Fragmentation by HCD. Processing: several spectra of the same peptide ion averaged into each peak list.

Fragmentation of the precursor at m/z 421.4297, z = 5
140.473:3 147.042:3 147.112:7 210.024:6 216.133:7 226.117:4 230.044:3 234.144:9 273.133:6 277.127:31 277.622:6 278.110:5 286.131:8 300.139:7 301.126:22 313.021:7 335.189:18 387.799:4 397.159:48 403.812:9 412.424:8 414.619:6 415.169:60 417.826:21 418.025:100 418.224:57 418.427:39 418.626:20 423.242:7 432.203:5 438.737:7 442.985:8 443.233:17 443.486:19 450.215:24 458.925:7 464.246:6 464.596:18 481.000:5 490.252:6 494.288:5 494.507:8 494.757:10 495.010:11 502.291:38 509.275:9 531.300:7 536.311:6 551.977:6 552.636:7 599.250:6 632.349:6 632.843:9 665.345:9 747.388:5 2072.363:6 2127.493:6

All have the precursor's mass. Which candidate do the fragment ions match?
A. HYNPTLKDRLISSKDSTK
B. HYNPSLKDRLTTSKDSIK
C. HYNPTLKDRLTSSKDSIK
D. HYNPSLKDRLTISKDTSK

HYNPSLKDRLTISKDTSK, labeled D. Ion matches (b and y): 9 for A, 9 for B, 4 for C and 14 for D.

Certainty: near certain, 99%
Peak annotations:
147.112 y1
216.133 y2-H2O
234.144 y2
273.133 a2
278.110 int. YN
301.126 b2
335.189 y3
397.159 b3-H2O
415.169 b3
417.826 precursor-H2O^5
418.025 precursor-NH3^5
418.224 precursor-NH3^5 isotope
418.427 precursor-NH3^5 2nd isotope
418.626 precursor-NH3^5 3rd isotope
432.203 y4-H2O
450.215 y4
464.596 y12+++
502.291 y13+++
509.275 b13+++
531.300 y14+++
551.977 b14+++
599.250 b5
632.349 y11++
632.843 y11++ isotope
665.345 y6